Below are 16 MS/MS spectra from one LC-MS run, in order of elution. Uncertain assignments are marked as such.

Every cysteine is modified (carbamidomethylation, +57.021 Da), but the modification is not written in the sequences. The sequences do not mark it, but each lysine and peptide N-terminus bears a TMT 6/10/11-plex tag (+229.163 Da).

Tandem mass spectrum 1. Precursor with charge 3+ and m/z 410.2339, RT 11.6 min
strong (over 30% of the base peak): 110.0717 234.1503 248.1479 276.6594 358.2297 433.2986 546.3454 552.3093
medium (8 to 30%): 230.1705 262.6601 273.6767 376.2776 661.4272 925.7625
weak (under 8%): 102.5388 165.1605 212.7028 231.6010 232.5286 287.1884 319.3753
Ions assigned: 248.15 [b3 2+], 546.35 [y3], 110.07 [H immonium], 358.23 [b2], 276.66 [b4 2+], 433.30 [y2], 552.31 [b4], 273.68 [y3 2+], 230.17 [cleaved tag], 376.28 [y1], 287.19 [b1]
Ranked matches:
* GAHGMP[Oxidation]GK 0.99
Bond coverage: 7 of 7 | Protein's organism: Homo sapiens

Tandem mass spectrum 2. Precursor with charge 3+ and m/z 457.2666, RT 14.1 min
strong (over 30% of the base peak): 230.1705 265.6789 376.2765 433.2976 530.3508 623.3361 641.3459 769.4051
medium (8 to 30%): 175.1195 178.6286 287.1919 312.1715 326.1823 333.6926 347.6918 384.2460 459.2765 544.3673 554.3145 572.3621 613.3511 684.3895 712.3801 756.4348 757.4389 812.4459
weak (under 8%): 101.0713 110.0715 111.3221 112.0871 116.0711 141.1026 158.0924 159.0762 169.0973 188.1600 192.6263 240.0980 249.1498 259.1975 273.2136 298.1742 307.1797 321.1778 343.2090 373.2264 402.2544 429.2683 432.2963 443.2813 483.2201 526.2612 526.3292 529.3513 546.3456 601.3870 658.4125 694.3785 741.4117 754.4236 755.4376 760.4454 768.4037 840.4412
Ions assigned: 433.30 [y2], 530.35 [y3], 769.41 [b7], 641.35 [b5], 623.34 [b5-H2O], 230.17 [cleaved tag], 265.68 [y3 2+], 376.28 [y1], 554.31 [b4], 287.19 [b1], 712.38 [b6], 812.45 [a8], 384.25 [b2], 613.35 [a5], 684.39 [a6], 840.44 [b8], 741.41 [a7], 169.10 [internal AP], 259.20 [a1], 658.41 [y5], 601.39 [y4], 483.22 [internal PP[Oxidation]GSAG], 141.10 [internal AP-CO], 694.38 [b6-H2O], 159.08 [internal SA]
Ranked matches:
* GPP[Oxidation]GSAGAPGK 0.75

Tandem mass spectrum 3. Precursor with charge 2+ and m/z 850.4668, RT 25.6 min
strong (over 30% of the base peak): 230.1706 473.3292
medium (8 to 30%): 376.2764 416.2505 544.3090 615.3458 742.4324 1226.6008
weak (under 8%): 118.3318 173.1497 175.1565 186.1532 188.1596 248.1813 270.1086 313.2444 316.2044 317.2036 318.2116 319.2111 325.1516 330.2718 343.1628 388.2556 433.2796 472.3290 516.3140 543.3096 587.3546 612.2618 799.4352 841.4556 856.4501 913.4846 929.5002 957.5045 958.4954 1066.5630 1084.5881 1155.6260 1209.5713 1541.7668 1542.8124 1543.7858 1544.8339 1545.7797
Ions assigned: 473.33 [y2], 230.17 [cleaved tag], 544.31 [b2], 615.35 [b3], 1226.60 [b10], 416.25 [b1], 376.28 [y1], 742.43 [y5], 957.50 [b7], 587.35 [a3], 1084.59 [y9], 388.26 [a1], 516.31 [a2], 929.50 [a7], 856.45 [b6], 799.44 [b5], 1155.63 [y10], 270.11 [internal PGD], 343.16 [internal PSGT], 841.46 [parent-NH3 2+], 1209.57 [b10-NH3]
Ranked matches:
* WQAPSGTPGDPK isolated at M+1 0.99
Bond coverage: 8 of 11 | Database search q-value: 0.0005 | Protein's organism: Homo sapiens

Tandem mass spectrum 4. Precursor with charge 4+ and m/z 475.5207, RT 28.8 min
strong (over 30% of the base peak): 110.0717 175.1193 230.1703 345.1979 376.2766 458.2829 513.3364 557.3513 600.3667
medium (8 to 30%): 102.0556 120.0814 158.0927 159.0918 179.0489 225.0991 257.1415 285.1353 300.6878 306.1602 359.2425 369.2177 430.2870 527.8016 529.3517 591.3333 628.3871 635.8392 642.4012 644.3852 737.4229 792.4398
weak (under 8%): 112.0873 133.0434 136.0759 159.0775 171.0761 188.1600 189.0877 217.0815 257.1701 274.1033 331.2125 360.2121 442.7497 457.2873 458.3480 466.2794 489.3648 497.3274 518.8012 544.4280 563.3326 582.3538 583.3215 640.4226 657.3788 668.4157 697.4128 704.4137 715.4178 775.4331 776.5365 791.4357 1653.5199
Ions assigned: 458.28 [b2], 345.20 [b1], 557.35 [b3], 230.17 [cleaved tag], 110.07 [H immonium], 376.28 [y1], 600.37 [y3], 513.34 [y2], 430.29 [a2], 120.08 [F immonium], 628.39 [b4], 369.22 [y4 2+], 527.80 [y7 2+], 359.24 [y1-NH3], 737.42 [y4], 529.35 [a3], 285.14 [internal FH], 102.06 [E immonium], 225.10 [internal HS], 635.84 [y9 2+], 300.69 [y3 2+], 257.14 [internal FH-CO], 257.17 [y2 2+], 442.75 [y5 2+], 582.35 [y3-H2O], 360.21 [y4-H2O 2+], 697.41 [b5-H2O], 715.42 [b5], 189.09 [internal SE-CO], 583.32 [y8-H2O 2+], 274.10 [internal SEG], 217.08 [internal SE], 159.08 [internal AS], 518.80 [y7-H2O 2+]
Ranked matches:
* DLVASEGLFHSHK isolated at M+1 0.99
Bond coverage: 11 of 12 | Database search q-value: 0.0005 | Protein's organism: Homo sapiens

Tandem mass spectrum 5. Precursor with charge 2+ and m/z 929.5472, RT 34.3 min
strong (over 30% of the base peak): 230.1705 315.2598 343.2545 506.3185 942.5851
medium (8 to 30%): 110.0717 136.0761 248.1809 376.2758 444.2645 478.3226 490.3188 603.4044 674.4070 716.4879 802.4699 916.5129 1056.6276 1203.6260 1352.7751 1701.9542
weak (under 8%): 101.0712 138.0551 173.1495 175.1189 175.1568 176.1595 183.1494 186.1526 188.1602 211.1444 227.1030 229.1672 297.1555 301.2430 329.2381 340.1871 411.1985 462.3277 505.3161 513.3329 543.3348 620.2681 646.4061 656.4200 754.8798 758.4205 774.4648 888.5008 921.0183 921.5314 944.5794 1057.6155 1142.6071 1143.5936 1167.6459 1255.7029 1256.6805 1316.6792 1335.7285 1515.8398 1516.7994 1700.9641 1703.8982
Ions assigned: 230.17 [cleaved tag], 343.25 [b1], 506.32 [b2], 942.59 [y6], 315.26 [a1], 376.28 [y1], 490.32 [y2], 1352.78 [y10], 603.40 [y3], 916.51 [b6], 716.49 [y4], 1056.63 [y7], 802.47 [b5], 674.41 [b4], 478.32 [a2], 136.08 [Y immonium], 1142.61 [b8], 1515.84 [y11], 411.20 [internal PAQN], 297.16 [internal PAQ], 101.07 [Q immonium], 340.19 [internal PEL], 227.10 [internal PE], 758.42 [y11 2+]
Ranked matches:
* IYPAQNPELLNK 0.99
Bond coverage: 9 of 11 | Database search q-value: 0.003 | Protein's organism: Homo sapiens | Cleavage: one end was not made by the enzyme

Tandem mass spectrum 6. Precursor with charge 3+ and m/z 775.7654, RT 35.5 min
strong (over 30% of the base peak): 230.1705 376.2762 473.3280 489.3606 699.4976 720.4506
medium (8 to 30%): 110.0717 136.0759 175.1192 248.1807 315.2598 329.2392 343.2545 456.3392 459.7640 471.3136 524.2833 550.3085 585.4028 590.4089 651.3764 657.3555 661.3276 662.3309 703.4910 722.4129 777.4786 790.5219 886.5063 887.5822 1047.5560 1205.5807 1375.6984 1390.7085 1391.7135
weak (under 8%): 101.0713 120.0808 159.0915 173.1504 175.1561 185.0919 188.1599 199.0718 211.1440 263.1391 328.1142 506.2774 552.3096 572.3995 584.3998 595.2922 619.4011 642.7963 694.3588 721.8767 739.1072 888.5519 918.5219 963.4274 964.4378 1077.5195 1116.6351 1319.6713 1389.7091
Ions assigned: 230.17 [cleaved tag], 376.28 [y1], 699.50 [y4], 489.36 [y2], 110.07 [H immonium], 651.38 [b5], 722.41 [b6], 101.07 [Q immonium], 642.80 [b11 2+], 552.31 [b4]
Ranked matches:
* HGAGVAM[Oxidation]DGQDVQLPLLK isolated at M+2 0.55
* HGAGVAM[Oxidation]DGQDVQ[Deamidated]LPLLK isolated at M+1 0.20
The extra dalton could be deamidation or an isotope peak.

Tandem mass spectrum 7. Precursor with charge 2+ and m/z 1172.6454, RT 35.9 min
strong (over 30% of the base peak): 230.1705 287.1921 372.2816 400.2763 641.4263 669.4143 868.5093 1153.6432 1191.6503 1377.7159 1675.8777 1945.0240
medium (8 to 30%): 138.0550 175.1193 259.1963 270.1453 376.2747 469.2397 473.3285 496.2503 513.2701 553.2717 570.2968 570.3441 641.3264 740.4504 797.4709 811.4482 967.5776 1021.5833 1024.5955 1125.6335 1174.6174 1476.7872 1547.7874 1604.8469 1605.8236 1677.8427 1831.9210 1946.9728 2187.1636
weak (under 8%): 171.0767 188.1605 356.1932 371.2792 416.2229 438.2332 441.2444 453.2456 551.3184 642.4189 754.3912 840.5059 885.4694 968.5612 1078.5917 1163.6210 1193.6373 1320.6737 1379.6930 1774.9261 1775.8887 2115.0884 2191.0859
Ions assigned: 400.28 [b2], 1191.65 [y13], 372.28 [a2], 287.19 [b1], 230.17 [cleaved tag], 1945.02 [y22], 669.41 [b5], 1153.64 [b11], 868.51 [b8], 1377.72 [y15], 1675.88 [y19], 1604.85 [y18], 740.45 [b6], 967.58 [b9], 797.47 [b7], 570.34 [b4], 1476.79 [y16], 513.27 [y5], 175.12 [y1], 641.33 [y7], 496.25 [y5-NH3], 811.45 [y9], 1024.60 [b10], 469.24 [internal P[Oxidation]GVAGA], 1021.58 [y11], 553.27 [y6-NH3], 1547.79 [y17], 270.15 [internal P[Oxidation]GV], 1174.62 [y13-NH3], 570.30 [y6], 259.20 [a1], 1163.62 [parent-H2O 2+], 1320.67 [y14], 416.22 [y4], 551.32 [internal P[Oxidation]GPLGI], 171.08 [internal P[Oxidation]G], 1078.59 [y12], 1774.93 [y20], 438.23 [internal P[Oxidation]GPLG]
Ranked matches:
* GLP[Oxidation]GVAGAVGEP[Oxidation]GPLGIAGPP[Oxidation]GAR 0.70

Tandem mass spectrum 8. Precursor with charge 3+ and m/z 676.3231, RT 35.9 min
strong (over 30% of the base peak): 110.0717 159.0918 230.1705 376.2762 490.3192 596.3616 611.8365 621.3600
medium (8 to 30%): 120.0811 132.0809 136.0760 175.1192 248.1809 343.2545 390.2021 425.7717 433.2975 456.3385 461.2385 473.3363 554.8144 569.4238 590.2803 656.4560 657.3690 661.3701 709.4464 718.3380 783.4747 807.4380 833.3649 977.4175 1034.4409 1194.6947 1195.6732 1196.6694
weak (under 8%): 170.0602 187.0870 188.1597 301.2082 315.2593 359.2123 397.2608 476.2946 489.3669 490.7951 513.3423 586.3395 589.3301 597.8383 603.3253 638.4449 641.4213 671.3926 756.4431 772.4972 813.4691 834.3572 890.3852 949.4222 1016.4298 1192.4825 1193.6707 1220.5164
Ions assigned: 159.09 [W immonium], 230.17 [cleaved tag], 376.28 [y1], 621.36 [y3], 490.32 [y2], 1034.44 [b8], 807.44 [y4], 590.28 [b3], 833.36 [b5], 461.24 [b2], 390.20 [b1], 977.42 [b7], 718.34 [b4], 890.39 [b6], 949.42 [a7], 1016.43 [b8-H2O], 1220.52 [b9]
Ranked matches:
* CAEQDGSGWWMNK 0.99
Bond coverage: 12 of 12 | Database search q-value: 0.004 | Protein's organism: Homo sapiens | Cleavage: one end was not made by the enzyme

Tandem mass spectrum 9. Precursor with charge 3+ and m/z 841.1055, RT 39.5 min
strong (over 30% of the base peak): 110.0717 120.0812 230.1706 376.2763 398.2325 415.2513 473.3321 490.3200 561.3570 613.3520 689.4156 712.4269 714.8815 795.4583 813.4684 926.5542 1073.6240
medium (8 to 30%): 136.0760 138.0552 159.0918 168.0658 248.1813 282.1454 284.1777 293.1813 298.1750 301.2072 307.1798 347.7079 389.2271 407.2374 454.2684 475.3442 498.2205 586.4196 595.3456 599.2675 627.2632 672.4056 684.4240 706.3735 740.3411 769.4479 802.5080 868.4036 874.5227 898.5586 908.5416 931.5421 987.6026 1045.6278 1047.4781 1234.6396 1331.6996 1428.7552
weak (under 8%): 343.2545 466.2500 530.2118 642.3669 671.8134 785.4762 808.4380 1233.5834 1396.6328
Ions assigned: 230.17 [cleaved tag], 376.28 [y1], 110.07 [H immonium], 159.09 [W immonium], 136.08 [Y immonium], 874.52 [y6], 475.34 [y2], 987.60 [y7], 642.37 [b4], 785.48 [y5-H2O], 1233.58 [b9], 1396.63 [b10]
Ranked matches:
* ESPVCTSGWYHLAEAQVK isolated at M+1 0.75

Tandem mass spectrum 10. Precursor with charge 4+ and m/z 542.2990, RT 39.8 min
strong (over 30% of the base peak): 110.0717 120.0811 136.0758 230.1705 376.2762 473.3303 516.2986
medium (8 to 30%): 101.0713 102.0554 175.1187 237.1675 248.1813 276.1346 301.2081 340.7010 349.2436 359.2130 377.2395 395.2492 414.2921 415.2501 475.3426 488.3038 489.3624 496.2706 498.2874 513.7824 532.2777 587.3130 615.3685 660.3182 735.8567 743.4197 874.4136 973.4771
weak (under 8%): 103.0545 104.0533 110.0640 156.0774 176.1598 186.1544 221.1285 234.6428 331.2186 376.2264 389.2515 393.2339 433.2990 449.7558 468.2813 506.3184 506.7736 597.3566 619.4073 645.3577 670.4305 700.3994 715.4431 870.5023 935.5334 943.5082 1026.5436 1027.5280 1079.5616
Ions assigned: 473.33 [y2], 120.08 [F immonium], 376.28 [y1], 230.17 [cleaved tag], 516.30 [b3], 615.37 [b4], 101.07 [Q immonium], 237.17 [y2 2+], 102.06 [E immonium], 415.25 [b2], 488.30 [a3], 743.42 [b5], 301.21 [b1], 276.13 [internal FQ], 498.29 [b3-H2O], 943.51 [b7], 104.05 [M immonium], 1026.54 [b8-H2O], 1027.53 [b8-NH3], 597.36 [b4-H2O]
Ranked matches:
* ANTVQEATFQMELPK isolated at M+1 0.99
Bond coverage: 8 of 14 | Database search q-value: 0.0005 | Protein's organism: Homo sapiens

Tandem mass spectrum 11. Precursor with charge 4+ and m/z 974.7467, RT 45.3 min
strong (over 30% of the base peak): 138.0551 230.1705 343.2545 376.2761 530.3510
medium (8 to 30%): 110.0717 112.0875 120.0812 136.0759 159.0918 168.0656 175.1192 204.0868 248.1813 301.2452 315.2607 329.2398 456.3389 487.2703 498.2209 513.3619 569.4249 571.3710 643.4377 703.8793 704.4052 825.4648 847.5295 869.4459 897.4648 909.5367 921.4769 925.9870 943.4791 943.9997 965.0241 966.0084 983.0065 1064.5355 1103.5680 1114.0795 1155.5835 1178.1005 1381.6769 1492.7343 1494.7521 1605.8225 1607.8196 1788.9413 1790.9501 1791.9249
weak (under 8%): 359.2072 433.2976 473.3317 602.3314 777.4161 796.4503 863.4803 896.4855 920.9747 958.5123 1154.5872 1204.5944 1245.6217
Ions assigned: 530.35 [y3], 230.17 [cleaved tag], 376.28 [y1], 136.08 [Y immonium], 159.09 [W immonium], 110.07 [H immonium], 120.08 [F immonium], 1064.54 [b17 2+], 983.01 [b16 2+], 869.45 [b14 2+], 643.44 [y4], 1114.08 [b18 2+], 1178.10 [b19 2+], 925.99 [b15 2+], 487.27 [b2], 433.30 [y2], 958.51 [b6]
Ranked matches:
* QEPVQFGEIGGHTQINYVQWYECGTTIPGK isolated at M+1 0.90
Bond coverage: 12 of 29 | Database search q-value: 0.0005 | Protein's organism: Homo sapiens

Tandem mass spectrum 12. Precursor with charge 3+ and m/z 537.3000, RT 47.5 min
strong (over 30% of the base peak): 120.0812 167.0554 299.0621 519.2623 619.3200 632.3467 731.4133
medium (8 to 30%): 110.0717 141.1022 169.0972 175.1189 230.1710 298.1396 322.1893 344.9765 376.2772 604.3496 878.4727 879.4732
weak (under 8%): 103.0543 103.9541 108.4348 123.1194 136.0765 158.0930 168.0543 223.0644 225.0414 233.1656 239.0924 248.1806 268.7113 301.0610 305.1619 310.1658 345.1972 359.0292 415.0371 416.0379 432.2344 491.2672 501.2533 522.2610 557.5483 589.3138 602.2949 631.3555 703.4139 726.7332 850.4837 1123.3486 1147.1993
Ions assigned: 120.08 [F immonium], 619.32 [y5], 731.41 [b5], 632.35 [b4], 519.26 [b3], 322.19 [y2], 879.47 [y7], 604.35 [a4], 175.12 [y1], 298.14 [internal PAE], 230.17 [cleaved tag], 169.10 [internal PA], 141.10 [internal PA-CO], 522.26 [y4], 491.27 [a3], 602.29 [y5-NH3], 305.16 [y2-NH3], 432.23 [b2], 501.25 [b3-H2O], 345.20 [b1], 310.17 [y5 2+], 158.09 [y1-NH3]
Ranked matches:
* DSSLVFIPAEFR 0.99
Bond coverage: 9 of 11 | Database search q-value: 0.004 | Protein's organism: Homo sapiens | Cleavage: one end was not made by the enzyme

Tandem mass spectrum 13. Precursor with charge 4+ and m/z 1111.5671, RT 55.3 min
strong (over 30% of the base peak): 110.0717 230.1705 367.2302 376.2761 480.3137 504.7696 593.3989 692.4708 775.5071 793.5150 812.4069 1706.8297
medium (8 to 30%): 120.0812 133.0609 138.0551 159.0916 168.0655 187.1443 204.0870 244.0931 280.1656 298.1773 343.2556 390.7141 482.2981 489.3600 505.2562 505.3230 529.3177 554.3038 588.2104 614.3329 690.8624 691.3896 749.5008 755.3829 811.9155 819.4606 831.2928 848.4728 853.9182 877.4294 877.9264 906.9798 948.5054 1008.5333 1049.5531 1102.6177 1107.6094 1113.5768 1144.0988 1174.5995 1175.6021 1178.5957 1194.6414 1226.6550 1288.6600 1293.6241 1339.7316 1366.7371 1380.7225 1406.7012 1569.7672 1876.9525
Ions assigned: 793.52 [b5], 692.47 [b4], 376.28 [y1], 230.17 [cleaved tag], 593.40 [b3], 480.31 [b2], 110.07 [H immonium], 775.51 [b5-H2O], 367.23 [b1], 1706.83 [y11], 1569.77 [y10], 1406.70 [y9], 1178.60 [y7], 877.93 [b14 2+ isotope], 819.46 [y4], 1288.66 [y20 2+], 1293.62 [y8], 690.86 [b11 2+], 1144.10 [y17 2+], 1380.72 [b11], 505.32 [y2], 1194.64 [b9], 588.21 [internal PSGCGE], 1049.55 [y6], 298.18 [internal VTP], 159.09 [W immonium], 482.30 [internal PTVIA], 811.92 [b13 2+], 853.92 [y11 2+], 280.17 [internal VTP-H2O], 948.51 [y5], 877.43 [b14 2+], 1876.95 [y13]
Ranked matches:
* HLIVTPSGCGEQNMIGMTPTVIAVHYLDETEQWEK isolated at M+1 0.80
* HLIVTPSGCGEQ[Deamidated]NMIGMTPTVIAVHYLDETEQWEK 0.15
The extra dalton could be deamidation or an isotope peak.
Protein's organism: Homo sapiens

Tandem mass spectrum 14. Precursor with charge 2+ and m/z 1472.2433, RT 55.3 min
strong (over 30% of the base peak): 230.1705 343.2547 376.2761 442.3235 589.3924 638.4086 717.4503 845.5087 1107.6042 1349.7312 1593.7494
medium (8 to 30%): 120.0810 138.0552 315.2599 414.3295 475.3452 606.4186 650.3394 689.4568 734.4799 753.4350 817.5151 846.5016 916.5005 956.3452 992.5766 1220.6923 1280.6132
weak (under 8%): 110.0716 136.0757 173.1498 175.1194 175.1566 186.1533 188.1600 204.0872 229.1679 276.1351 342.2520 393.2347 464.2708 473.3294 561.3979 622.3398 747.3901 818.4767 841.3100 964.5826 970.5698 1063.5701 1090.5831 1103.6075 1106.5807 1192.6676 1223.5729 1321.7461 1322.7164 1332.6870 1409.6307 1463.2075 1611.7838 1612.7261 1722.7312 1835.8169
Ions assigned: 230.17 [cleaved tag], 376.28 [y1], 343.25 [b1], 442.32 [b2], 638.41 [y3], 1107.60 [b7], 717.45 [b4], 589.39 [b3], 1349.73 [b9], 845.51 [b5], 1593.75 [y11], 315.26 [a1], 1220.69 [b8], 475.35 [y2], 753.44 [y4], 992.58 [b6], 916.50 [y5], 414.33 [a2], 1280.61 [y8], 817.52 [a5], 689.46 [a4], 120.08 [F immonium], 561.40 [a3], 1063.57 [y6], 1090.58 [b7-NH3], 964.58 [a6], 276.14 [internal FQ], 136.08 [Y immonium]
Ranked matches:
* LVFQQFDLEPSEGCFYDYVK isolated at M+1 0.99
Bond coverage: 16 of 19 | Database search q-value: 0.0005 | Protein's organism: Homo sapiens

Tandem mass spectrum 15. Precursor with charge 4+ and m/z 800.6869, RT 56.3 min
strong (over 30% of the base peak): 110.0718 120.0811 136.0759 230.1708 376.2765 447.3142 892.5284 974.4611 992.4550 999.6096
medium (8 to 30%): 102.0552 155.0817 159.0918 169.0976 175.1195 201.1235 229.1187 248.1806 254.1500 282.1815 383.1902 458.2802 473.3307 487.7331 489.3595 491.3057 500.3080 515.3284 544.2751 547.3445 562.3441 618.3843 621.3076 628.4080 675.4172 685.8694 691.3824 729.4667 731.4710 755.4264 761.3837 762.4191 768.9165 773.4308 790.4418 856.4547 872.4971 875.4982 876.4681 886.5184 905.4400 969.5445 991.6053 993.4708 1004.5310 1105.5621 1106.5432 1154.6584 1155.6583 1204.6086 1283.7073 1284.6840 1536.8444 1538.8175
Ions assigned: 230.17 [cleaved tag], 974.46 [b8-H2O], 892.53 [y7], 136.08 [Y immonium], 992.46 [b8], 761.38 [b5], 1536.84 [y13], 1155.66 [y9 isotope], 729.47 [y6], 1283.71 [y10], 383.19 [internal PGVE], 175.12 [y1], 991.61 [y8], 1105.56 [b9], 254.15 [internal PGV], 1154.66 [y9], 685.87 [y26 4+], 905.44 [b7], 768.92 [y13 2+], 628.41 [y5], 102.06 [E immonium], 515.33 [y4], 1204.61 [b10], 875.50 [y7-NH3], 458.28 [b2]
Ranked matches:
* EVTSDSGSIVVSGLTPGVEYVYTIQVLR isolated at M+2 0.99
Bond coverage: 15 of 27 | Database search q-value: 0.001 | Protein's organism: Homo sapiens

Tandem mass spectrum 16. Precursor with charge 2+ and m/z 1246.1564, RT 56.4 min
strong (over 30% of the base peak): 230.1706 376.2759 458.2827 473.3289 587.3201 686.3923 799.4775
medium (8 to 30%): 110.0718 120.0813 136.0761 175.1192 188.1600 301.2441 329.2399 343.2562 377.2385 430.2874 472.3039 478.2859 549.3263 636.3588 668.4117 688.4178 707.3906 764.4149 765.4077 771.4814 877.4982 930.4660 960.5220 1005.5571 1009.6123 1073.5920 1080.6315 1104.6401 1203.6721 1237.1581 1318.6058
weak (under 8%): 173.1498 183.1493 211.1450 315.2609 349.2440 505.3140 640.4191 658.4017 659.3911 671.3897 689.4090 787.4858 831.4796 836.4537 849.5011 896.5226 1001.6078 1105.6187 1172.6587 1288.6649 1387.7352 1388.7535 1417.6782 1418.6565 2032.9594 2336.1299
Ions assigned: 230.17 [cleaved tag], 458.28 [b2], 930.47 [y8], 329.24 [b1], 301.24 [a1], 175.12 [y1], 960.52 [b6], 136.08 [Y immonium], 668.41 [b4], 1318.61 [y12], 120.08 [F immonium], 1237.16 [parent-NH3 2+], 430.29 [a2], 1073.59 [b7], 640.42 [a4], 831.48 [b5], 1172.66 [b8], 1417.68 [y13]
Ranked matches:
* VEPLYELVTATDFAYSSTVR isolated at M+1 0.90
Bond coverage: 9 of 19 | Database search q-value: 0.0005 | Protein's organism: Homo sapiens

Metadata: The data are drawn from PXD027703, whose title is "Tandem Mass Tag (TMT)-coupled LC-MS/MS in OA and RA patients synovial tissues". The sample originates from Homo sapiens. Enzyme used for proteolysis: trypsin. The peptide ions were fragmented by HCD; the mass spectrometer was Q Exactive.